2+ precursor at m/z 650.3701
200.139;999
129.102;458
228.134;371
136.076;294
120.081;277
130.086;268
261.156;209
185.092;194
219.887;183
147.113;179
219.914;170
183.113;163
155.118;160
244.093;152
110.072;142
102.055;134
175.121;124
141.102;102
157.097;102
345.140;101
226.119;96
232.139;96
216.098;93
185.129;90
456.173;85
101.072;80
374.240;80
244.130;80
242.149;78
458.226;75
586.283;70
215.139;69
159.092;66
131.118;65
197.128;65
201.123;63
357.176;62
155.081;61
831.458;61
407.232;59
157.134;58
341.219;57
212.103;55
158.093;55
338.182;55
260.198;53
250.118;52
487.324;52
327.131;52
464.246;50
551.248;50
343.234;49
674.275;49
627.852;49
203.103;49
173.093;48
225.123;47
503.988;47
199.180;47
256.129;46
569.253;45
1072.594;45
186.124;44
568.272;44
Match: NIIQTNELINK
How sure: 99%
Alternative assignments: none
Modifications: none
Formula: C56H98N16O19
Theoretical neutral mass: 1298.7194 Da
Share of listed intensity explained: 45%
Cleavages seen: 7 of 10
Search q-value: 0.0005
Species: Plasmodium falciparum
Fragment assignments:
ion	m/z
immonium Q	101.072
immonium E	102.055
y1-H2O	129.102
y1-NH3	130.086
y1	147.113
a2	200.139
b2	228.134
y2-NH3	244.130
y2	261.156
int. TNE-H2O	327.131
b3	341.219
int. TNE	345.140
int. NEL	357.176
y3	374.240
int. TNEL	458.226
y4	487.324
y7	831.458
y9	1072.594

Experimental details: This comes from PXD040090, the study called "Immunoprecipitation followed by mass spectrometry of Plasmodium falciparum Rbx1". The sample is from Plasmodium falciparum 3D7. Sample details: genotype: episomal PfRbx1-myc expression; treatment: Myc-Trap immunoprecipitation; extract: anti-Myc immunoprecipitate eluate. The digest was prepared with trypsin. MS2 spectra: HCD, acquired on Q Exactive HF.